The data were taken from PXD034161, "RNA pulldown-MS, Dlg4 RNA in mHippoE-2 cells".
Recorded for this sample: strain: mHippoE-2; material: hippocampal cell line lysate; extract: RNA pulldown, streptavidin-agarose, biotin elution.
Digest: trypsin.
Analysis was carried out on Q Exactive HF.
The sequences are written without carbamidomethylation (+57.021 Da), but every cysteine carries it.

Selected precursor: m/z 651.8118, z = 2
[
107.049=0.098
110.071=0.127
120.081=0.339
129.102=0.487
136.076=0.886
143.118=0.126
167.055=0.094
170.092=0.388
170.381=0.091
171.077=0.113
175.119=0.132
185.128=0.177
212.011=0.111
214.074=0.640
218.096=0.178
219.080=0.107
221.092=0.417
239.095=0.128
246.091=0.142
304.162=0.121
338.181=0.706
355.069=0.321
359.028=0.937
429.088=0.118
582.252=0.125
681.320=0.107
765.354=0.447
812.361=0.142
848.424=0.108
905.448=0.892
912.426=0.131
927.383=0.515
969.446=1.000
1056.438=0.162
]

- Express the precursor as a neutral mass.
  Using (m/z − 1.00728) × 2, the mass is 1301.609 Da.

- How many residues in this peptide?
  The peptide is 11 residues long.

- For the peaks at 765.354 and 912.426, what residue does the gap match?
  They sit 147.072 apart, and that matches phenylalanine (F) (residue mass 147.068).

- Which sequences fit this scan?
  * YGIGFTNM[Oxidation]VER, very high, 99%

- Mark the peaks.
  - immonium F, 120.081
- immonium Y, 136.076
- y1, 175.119
- b2, 221.092
- y2, 304.162
- y6, 765.354
- y7-64, 848.424
- y8-64, 905.448
- y7, 912.426
- y8, 969.446